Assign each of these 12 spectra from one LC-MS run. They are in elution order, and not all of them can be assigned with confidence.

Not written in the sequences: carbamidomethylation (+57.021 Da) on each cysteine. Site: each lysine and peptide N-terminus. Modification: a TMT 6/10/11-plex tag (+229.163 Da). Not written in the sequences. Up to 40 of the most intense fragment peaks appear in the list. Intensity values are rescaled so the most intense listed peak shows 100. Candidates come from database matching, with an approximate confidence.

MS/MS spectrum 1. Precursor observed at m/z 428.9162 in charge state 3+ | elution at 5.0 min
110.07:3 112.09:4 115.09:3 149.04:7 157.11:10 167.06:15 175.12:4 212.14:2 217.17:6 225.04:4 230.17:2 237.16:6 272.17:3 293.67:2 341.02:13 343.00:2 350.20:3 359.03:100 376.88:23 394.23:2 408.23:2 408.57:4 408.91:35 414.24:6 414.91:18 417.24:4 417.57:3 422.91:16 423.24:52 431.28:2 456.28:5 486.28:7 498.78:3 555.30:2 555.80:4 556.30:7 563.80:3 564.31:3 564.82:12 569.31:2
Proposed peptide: SRPETGRPR
Probability correct: 60%
Observed mass: 1283.727 Da
Ions assigned: 112.09 = immonium R-17, 157.11 = y1-18, 175.12 = y1, 230.17 = tag ion, 237.16 = b2^2, 272.17 = y2, 293.67 = y5^2, 350.20 = b4^2, 422.91 = p-18^3, 423.24 = p-17^3, 456.28 = b2-17, 498.78 = b7-17^2, 569.31 = y5-17

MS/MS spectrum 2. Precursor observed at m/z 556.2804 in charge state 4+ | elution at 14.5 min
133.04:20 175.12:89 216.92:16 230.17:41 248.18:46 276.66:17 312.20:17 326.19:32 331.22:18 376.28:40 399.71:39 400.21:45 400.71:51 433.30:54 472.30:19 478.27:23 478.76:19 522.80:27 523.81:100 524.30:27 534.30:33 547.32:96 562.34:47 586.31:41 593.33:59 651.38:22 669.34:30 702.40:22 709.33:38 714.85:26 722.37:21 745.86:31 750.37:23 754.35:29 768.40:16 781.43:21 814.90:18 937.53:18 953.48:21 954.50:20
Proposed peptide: THTGERPYPCAECGK isolated at M+1
Probability correct: 99%
Modifications: only the fixed ones | Formula: C88[13C]8H151N25[15N]2O29S2 | Calculated mass: 2220.0822 Da | Share of listed intensity explained: 26% | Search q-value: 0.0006 | Observed mass: 2221.092 Da (M+1 peak)
Ions assigned: 133.04 = immonium C(cam), 230.17 = tag ion, 331.22 = b1, 376.28 = y1, 433.30 = y2, 586.31 = b8^2, 593.33 = y3, 714.85 = b10^2, 722.37 = y4, 750.37 = b11^2, 814.90 = b12^2

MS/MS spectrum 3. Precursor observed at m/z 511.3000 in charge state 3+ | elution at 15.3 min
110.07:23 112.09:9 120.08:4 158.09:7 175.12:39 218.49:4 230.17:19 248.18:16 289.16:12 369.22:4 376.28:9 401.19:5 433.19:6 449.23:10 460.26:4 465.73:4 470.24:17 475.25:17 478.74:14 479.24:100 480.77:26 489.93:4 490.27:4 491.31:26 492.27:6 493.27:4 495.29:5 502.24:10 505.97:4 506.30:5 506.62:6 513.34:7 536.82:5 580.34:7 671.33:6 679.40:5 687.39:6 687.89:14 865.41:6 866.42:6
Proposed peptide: unknown
Observed mass: 1530.878 Da

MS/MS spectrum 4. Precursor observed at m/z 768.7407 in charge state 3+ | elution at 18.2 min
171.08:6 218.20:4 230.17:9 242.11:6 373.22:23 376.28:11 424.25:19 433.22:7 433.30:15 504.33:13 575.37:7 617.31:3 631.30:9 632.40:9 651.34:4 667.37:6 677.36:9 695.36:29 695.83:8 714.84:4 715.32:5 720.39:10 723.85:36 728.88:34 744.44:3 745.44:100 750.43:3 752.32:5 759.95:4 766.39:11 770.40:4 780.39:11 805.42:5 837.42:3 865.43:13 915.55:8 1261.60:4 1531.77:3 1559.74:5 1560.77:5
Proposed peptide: GHP(+15.99)GTP(+15.99)GPP(+15.99)GEQGLP(+15.99)GAAGK
Probability correct: 65%
Observed mass: 2303.200 Da
Ions assigned: 171.08 = internal P(+15.99)G, 230.17 = tag ion, 242.11 = internal P(+15.99)GA, 373.22 = y6^2, 376.28 = y1, 424.25 = b2, 433.22 = b7^2, 433.30 = y2, 504.33 = y3, 575.37 = y4, 631.30 = b11^2, 667.37 = a5, 677.36 = b5-18, 695.36 = b5, 714.84 = b13-18^2, 720.39 = y13^2, 723.85 = b13^2, 745.44 = y6, 780.39 = b14^2, 805.42 = y15^2, 865.43 = b7, 915.55 = y8, 1261.60 = b11

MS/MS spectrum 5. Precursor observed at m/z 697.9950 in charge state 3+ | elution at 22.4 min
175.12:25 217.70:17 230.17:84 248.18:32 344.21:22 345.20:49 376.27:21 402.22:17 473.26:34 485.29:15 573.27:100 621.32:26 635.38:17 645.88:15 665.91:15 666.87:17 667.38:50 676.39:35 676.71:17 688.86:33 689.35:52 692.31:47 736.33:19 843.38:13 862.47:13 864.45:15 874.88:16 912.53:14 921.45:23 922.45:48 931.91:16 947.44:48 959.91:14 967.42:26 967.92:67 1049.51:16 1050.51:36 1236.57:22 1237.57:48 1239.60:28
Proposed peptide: no peptide assigned
Observed mass: 2090.963 Da

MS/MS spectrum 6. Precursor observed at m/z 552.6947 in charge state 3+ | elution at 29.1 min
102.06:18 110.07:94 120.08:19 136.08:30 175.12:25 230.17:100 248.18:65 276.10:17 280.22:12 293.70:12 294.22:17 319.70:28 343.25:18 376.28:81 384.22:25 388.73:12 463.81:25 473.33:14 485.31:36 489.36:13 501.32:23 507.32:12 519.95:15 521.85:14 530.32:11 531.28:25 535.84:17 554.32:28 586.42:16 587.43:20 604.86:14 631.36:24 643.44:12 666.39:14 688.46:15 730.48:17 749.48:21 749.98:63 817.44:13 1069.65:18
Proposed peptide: KPIQ(+0.98)SGPLK
Probability correct: 95%
Modifications: deamidation on Q4 | Formula: C68[13C]12H137N14[15N]3O19 | Calculated mass: 1655.0590 Da | Precursor mass error: +2.0 ppm | Share of listed intensity explained: 33% | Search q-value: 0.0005 | Observed mass: 1655.062 Da
Ions assigned: 230.17 = tag ion, 294.22 = b1^2, 376.28 = y1, 463.81 = b4^2, 489.36 = y2, 507.32 = b5^2, 535.84 = b6^2, 586.42 = y3, 587.43 = b1, 643.44 = y4, 730.48 = y5, 1069.65 = y8

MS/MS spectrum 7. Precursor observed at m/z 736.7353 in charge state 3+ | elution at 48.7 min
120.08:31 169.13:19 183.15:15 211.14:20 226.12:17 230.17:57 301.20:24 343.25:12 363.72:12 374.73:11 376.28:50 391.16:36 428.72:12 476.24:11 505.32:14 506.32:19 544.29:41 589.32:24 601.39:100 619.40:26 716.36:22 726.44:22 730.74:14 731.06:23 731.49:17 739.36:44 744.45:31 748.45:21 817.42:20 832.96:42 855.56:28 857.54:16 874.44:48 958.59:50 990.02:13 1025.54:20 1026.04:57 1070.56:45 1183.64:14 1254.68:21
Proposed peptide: AQDGSNPLSLQDLIEK and a sodium ion in place of a proton (+21.982 Da), position not fixed by the fragments
Probability correct: 35%
Observed mass: 2207.184 Da
Ions assigned: 230.17 = tag ion, 376.28 = y1, 505.32 = y2, 544.29 = b3, 730.74 = p-18^3, 731.06 = p-17^3, 731.49 = y4, 832.96 = y13^2

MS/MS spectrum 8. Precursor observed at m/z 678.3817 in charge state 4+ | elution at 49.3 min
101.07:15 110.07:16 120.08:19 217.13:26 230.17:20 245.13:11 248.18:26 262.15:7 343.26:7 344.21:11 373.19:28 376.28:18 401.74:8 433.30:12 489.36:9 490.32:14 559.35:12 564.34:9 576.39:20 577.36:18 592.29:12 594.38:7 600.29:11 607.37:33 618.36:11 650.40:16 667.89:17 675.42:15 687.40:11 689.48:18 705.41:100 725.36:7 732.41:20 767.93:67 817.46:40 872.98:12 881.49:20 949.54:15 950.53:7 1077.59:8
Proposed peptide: NPDGGSHAYAIHPLDFVLSLK isolated at M+1
Probability correct: 85%
Modifications: only the fixed ones | Formula: C119[13C]8H195N29[15N]2O34 | Calculated mass: 2708.4692 Da | Share of listed intensity explained: 22% | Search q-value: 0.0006 | Observed mass: 2709.498 Da (M+1 peak)
Ions assigned: 110.07 = immonium H, 120.08 = immonium F, 230.17 = tag ion, 344.21 = b1, 376.28 = y1, 489.36 = y2, 576.39 = y3, 592.29 = b15^3, 600.29 = b10^2, 689.48 = y4, 725.36 = b12^2, 1077.59 = y18^2

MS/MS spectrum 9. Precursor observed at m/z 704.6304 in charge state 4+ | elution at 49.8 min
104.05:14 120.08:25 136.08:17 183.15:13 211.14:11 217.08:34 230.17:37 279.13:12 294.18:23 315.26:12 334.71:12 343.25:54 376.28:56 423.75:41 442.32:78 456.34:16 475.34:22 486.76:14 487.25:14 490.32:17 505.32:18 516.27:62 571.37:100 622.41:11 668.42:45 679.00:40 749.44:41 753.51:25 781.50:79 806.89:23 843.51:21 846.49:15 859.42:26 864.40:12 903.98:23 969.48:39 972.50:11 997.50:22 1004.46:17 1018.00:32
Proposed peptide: IIDPLPPIDHSEIDYPPFEK and a sodium ion in place of a proton (+21.982 Da), position not fixed by the fragments
Probability correct: 90%
Observed mass: 2814.492 Da
Ions assigned: 120.08 = immonium F, 136.08 = immonium Y, 183.15 = internal PL-28, 211.14 = internal PL, 230.17 = tag ion, 315.26 = a1, 343.25 = b1, 376.28 = y1, 423.75 = y5^2, 456.34 = b2, 505.32 = y2, 571.37 = b3, 668.42 = b4, 679.00 = y15^3, 749.44 = y4, 753.51 = a5, 781.50 = b5, 806.89 = y11^2, 846.49 = y5, 864.40 = y12^2, 903.98 = b14^2, 969.48 = y14^2, 1018.00 = y15^2

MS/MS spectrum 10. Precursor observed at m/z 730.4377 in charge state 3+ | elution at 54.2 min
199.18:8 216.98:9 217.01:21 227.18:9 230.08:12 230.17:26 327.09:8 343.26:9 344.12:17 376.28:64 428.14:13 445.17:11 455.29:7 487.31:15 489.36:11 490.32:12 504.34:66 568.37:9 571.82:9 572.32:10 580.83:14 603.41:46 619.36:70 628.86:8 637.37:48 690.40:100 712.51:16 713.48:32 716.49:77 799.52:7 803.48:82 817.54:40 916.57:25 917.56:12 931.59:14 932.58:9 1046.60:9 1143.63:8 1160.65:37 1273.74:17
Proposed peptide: IFLLTNN(+0.98)NLLLADQK
Probability correct: 65%
Other candidates: IFLLTNNN(+0.98)LLLADQK (20%); IFLLTN(+0.98)NNLLLADQK (15%)
Observed mass: 2188.291 Da
Ions assigned for the first candidate: 199.18 = internal LL-28, 227.18 = internal LL, 230.08 = internal NN(+0.98), 230.17 = tag ion, 343.26 = b1, 344.12 = internal NN(+0.98)N, 376.28 = y1, 445.17 = internal TNN(+0.98)N, 487.31 = y2-17, 490.32 = b2, 504.34 = y2, 603.41 = b3, 619.36 = y3, 690.40 = y4, 716.49 = b4, 799.52 = b5-18, 803.48 = y5, 817.54 = b5, 916.57 = y6, 931.59 = b6, 1046.60 = b7, 1143.63 = b8-17, 1160.65 = b8, 1273.74 = b9

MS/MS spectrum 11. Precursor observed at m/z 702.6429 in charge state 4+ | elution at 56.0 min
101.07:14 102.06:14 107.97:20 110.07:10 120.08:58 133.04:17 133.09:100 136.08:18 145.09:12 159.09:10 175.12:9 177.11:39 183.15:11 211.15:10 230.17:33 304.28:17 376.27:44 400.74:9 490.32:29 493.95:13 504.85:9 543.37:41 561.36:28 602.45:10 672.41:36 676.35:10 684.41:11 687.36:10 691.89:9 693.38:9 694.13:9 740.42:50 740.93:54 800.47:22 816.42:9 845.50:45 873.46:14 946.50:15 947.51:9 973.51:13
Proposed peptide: SLIEQCSAPLPPSIFLELANK with a sodium ion in place of a proton (+21.982 Da) (unlocalised)
Probability correct: 40%
Observed mass: 2806.542 Da
Ions assigned: 101.07 = immonium Q, 102.06 = immonium E, 120.08 = immonium F, 133.04 = immonium C(cam), 183.15 = internal PL-28, 211.15 = internal PL, 230.17 = tag ion, 376.27 = y1, 490.32 = y2, 543.37 = b3, 561.36 = y3, 672.41 = b4, 691.89 = y10^2, 740.42 = y11^2, 740.93 = y11^2 13C, 800.47 = b5, 845.50 = y13^2

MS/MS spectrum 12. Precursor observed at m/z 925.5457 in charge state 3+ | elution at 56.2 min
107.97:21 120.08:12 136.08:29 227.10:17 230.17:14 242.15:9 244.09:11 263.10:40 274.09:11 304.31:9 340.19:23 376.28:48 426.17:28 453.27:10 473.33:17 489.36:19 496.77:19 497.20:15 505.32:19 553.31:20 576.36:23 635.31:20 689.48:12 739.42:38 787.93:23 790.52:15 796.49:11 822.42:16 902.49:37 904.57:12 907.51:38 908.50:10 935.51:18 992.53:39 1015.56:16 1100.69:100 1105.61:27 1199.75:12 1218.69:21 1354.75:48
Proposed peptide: EVGYSGIGLLLNEVPVNTSLIK isolated at M+1
Probability correct: 99%
Modifications: only the fixed ones | Formula: C121[13C]8H215N27[15N]2O37 | Calculated mass: 2772.6043 Da | Share of listed intensity explained: 44% | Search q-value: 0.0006 | Observed mass: 2773.615 Da (M+1 peak)
Ions assigned: 136.08 = immonium Y, 230.17 = tag ion, 376.28 = y1, 489.36 = y2, 689.48 = y4, 822.42 = b6, 904.57 = y6, 907.51 = a7, 935.51 = b7, 992.53 = b8, 1100.69 = y8, 1105.61 = b9, 1199.75 = y9, 1218.69 = b10

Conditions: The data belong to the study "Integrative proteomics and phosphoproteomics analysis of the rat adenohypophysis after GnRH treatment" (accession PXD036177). This sample is of Rattus norvegicus origin. Sample conditions: material: adenohypophysis; multiplexed conditions: negative control and GnRH (gonadorelin) treated. Cleavage enzyme: trypsin. The mass spectrometer used was Q Exactive HF, with HCD as the fragmentation method.